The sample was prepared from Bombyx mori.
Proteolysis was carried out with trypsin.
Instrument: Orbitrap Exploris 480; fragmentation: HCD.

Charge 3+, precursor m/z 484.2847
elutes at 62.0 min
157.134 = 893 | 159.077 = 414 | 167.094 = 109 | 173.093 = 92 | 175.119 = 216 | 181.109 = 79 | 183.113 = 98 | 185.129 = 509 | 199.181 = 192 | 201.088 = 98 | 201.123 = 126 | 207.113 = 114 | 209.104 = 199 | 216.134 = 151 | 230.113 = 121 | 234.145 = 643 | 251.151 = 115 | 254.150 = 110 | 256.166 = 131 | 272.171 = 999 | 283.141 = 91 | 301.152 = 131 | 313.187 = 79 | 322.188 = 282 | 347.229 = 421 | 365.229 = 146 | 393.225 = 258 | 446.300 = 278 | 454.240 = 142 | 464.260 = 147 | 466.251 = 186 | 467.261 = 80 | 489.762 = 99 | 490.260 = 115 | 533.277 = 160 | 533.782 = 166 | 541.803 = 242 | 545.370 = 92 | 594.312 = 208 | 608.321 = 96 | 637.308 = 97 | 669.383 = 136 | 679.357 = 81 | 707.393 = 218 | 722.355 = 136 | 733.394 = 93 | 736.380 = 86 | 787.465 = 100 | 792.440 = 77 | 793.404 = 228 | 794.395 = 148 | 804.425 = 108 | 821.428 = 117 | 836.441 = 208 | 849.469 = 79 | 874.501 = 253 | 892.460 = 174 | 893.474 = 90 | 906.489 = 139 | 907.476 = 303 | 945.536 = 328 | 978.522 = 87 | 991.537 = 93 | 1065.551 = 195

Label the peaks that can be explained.
234.145 y2 +SK | 347.229 y3 +L | 446.300 y4 +V | 545.370 y5 +V | 787.465 y8 +GAN | 874.501 y9 +S | 945.536 y10 +A | 541.803 y11^2 +H | 669.383 y14^2 +AAL | 185.129 b2 +LA | 256.166 b3 +A | 792.440 b9 | 906.489 b10 +N | 216.134 y2-H2O | 157.134 a2 | 313.187 int(NVV) | 322.188 int(ALH) | 393.225 int(AALH)

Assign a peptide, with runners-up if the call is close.
LAALHASGANVVLSK
Probability correct: 0.99

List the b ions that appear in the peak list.
b2, b3, b9 and b10.

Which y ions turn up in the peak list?
y2, y3, y4, y5, y8, y9, y10, y11 and y14.

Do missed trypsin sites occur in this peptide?
No missed sites.